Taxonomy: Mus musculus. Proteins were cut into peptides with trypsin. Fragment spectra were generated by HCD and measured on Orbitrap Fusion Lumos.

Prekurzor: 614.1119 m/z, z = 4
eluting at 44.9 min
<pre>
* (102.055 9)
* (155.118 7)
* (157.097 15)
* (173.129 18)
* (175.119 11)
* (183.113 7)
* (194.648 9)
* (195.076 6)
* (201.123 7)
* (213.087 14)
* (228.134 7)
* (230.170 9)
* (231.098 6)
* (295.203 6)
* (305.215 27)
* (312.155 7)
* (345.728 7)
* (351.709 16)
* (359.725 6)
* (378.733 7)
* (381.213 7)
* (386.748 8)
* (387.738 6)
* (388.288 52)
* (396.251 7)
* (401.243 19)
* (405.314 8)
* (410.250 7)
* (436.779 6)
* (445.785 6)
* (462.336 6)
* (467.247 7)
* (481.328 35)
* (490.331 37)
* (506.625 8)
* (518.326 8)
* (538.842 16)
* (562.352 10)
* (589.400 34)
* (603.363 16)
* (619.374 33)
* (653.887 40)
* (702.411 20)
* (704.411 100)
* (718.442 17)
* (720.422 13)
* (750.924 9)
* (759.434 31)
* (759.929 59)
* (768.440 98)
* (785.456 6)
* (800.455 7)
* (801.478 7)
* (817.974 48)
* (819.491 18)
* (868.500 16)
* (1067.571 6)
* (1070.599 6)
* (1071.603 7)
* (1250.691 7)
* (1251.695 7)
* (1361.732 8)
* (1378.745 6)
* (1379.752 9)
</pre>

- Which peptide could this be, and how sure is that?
  - VGK[+304.2071]ETVQTTEDQILK[+304.2071]R [99%]

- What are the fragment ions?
  immonium E 102.055; b2+ 157.097; int TV-CO 173.129; y1+ 175.119; int TV-H2O 183.113; int TV 201.123; int ET-H2O 213.087; int VQ 228.134; int ET 231.098; b3++ 295.203; cleaved tag 305.215; b4++ 359.725; b5-H2O++ 401.243; b5++ 410.250; int GK[+304.2071]-CO 462.336; y5++ 481.328; int GK[+304.2071] 490.331; y6++ 538.842; int K[+304.2071]E 562.352; b3+ 589.400; y7++ 603.363; int GK[+304.2071]E 619.374; y8++ 653.887; y9++ 704.411; b4+ 718.442; int GK[+304.2071]ET 720.422; y10-H2O++ 759.434; y10-NH3++ 759.929; y10++ 768.440; y15+++ 785.456; b5-H2O+ 801.478; y11++ 817.974; b5+ 819.491; y12++ 868.500